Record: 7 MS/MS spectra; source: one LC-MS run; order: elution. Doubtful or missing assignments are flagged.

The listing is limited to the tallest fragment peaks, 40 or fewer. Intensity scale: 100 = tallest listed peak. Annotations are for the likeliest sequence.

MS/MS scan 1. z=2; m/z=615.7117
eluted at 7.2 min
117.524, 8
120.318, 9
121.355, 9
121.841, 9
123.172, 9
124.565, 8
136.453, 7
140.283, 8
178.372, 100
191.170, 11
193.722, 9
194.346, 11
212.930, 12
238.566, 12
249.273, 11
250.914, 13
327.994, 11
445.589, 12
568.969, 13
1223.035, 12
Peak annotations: no ion series assigned
Interpretation: not identified

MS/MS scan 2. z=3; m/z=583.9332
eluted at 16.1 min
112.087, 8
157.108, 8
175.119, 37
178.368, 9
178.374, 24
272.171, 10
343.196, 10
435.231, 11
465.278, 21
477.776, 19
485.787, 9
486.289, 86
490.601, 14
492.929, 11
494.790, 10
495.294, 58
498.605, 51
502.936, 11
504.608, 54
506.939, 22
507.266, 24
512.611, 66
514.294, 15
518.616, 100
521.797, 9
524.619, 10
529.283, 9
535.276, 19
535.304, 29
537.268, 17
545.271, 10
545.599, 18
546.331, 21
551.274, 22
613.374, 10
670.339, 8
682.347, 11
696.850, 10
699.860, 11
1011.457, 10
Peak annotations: no ion series assigned
Interpretation: no peptide assigned

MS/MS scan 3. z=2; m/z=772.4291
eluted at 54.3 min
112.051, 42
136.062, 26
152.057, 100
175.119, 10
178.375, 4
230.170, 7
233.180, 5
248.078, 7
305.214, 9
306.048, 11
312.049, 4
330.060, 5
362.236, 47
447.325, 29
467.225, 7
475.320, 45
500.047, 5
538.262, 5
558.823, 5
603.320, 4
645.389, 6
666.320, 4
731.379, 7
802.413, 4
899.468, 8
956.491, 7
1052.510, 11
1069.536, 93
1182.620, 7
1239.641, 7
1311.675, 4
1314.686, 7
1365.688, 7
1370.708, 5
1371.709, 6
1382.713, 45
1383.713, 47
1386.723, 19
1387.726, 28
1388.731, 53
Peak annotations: no ion series assigned
Interpretation: not identified

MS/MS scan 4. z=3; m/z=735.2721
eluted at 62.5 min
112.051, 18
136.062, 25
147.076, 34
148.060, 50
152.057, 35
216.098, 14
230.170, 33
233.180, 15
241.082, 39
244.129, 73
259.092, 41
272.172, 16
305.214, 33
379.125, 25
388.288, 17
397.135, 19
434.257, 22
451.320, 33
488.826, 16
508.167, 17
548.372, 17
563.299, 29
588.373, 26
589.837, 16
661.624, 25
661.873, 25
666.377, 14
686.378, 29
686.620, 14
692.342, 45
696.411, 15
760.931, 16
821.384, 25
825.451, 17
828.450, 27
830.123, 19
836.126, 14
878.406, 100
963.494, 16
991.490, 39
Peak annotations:
y2	272.172
Interpretation: [Acetyl]-SGLS[Phospho]AAGAC[Carbamidomethyl]MEHT[Phospho]EC[Carbamidomethyl]APPR
Certainty: outside chance, 20%
Alternative assignments: [Acetyl]-S[Phospho]GLS[Phospho]AAGAC[Carbamidomethyl]MEHTEC[Carbamidomethyl]APPR - outside chance, 10%; [Acetyl]-S[Phospho]GLSAAGAC[Carbamidomethyl]MEHT[Phospho]EC[Carbamidomethyl]APPR - outside chance, 10%

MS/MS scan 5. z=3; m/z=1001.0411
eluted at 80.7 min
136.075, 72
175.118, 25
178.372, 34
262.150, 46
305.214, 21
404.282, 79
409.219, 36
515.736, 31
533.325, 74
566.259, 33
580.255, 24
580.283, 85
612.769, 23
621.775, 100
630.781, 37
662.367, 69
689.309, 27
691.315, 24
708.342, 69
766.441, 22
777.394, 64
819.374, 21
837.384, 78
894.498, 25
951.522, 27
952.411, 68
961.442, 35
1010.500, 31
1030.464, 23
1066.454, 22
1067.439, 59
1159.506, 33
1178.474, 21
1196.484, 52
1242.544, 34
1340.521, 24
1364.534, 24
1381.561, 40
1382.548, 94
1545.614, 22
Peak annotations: no ion series assigned
Interpretation: no confident match

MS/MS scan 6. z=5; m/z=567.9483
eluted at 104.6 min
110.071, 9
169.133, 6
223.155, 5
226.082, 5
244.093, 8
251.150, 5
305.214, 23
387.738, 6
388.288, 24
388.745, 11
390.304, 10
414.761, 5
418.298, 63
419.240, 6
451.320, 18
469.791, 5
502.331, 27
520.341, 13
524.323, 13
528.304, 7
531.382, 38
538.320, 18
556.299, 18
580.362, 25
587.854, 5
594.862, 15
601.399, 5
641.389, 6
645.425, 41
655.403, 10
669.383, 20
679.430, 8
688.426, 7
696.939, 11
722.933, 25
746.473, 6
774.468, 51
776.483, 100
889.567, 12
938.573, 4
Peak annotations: no ion series assigned
Interpretation: unidentified

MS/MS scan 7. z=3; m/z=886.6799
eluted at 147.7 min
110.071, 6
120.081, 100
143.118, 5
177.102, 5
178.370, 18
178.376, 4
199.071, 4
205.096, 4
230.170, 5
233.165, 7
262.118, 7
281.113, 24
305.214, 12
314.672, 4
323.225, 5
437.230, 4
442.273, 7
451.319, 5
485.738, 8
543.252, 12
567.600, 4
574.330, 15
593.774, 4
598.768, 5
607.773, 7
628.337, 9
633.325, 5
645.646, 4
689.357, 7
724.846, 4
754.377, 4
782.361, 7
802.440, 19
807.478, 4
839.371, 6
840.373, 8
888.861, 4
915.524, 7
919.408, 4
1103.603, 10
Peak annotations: no ion series assigned
Interpretation: unidentified

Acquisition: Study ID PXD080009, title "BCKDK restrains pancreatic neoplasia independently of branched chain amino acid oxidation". The sample analysed here came from Mus musculus. Mouse pancreas tissue from a KRAS G12D PanIN model was analysed to study the role of BCKDK and BCKDH complex loss in pancreatic neoplasia. Phosphopeptides were enriched and quantified with TMT 16-plex labelling. Conditions of this sample: material: pancreas tissue; extract: phosphopeptide enrichment (Fe-NTA). For digestion, trypsin was used. Fragmentation by HCD; spectra measured on Orbitrap Fusion Lumos.